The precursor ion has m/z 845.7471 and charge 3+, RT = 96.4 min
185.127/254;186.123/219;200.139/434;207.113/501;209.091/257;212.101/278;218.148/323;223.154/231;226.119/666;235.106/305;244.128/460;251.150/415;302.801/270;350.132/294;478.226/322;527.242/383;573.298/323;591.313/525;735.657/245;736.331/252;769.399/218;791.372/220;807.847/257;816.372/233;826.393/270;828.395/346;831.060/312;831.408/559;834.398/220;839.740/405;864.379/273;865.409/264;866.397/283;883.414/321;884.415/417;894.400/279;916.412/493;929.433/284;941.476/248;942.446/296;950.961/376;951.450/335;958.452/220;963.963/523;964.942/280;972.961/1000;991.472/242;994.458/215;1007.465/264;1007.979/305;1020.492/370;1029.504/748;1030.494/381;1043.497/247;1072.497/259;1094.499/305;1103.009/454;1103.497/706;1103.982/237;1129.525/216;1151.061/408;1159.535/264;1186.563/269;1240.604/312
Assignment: YADKLIAEGTVTLQEFEEEIAK with a potassium ion in place of a proton (+37.956 Da) (unlocalised) (40%)
Identified fragments: {"y2": 218.148, "y7": 865.409, "y8": 994.458, "y16²⁺": 916.412, "y17²⁺": 972.961, "y18²⁺": 1029.504, "y20²⁺": 1151.061, "y21²⁺": 1186.563, "b2": 235.106, "b3": 350.132, "b4": 478.226, "b5": 591.313, "b8": 942.446, "b19²⁺": 1103.009, "b20²⁺": 1159.535, "y2-H2O": 200.139, "y17-H2O²⁺": 963.963, "y18-H2O²⁺": 1020.492, "b5-H2O": 573.298, "b17-H2O²⁺": 964.942, "b19-NH3²⁺": 1094.499, "a2": 207.113, "precursor-H2O³⁺": 839.740}

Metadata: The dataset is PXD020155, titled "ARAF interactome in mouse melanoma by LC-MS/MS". Sample from Mus musculus. Experimental condition: strain: NRAS-mutated mouse melanoma cells; material: cultured melanoma cells; medium: HAM F-12 with 10% fetal bovine serum; extract: anti-ARAF immunoprecipitation, on-bead tryptic digest. The digesting enzyme was trypsin. Instrument and fragmentation method: Q Exactive HF-X, HCD.